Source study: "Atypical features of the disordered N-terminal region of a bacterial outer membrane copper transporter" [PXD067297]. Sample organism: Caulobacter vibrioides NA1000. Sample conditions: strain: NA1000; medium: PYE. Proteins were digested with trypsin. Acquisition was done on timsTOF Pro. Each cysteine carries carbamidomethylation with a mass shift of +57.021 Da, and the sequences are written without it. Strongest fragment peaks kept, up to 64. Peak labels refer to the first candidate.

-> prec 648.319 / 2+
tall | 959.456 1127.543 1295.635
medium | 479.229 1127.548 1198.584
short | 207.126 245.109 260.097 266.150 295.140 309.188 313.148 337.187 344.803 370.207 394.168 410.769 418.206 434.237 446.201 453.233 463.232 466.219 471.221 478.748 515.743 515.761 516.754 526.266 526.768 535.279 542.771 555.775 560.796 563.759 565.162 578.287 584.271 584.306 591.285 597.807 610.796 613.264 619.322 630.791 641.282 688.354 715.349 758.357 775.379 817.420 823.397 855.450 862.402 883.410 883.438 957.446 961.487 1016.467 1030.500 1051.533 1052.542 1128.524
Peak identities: no assignments
Suggested sequence: no confident match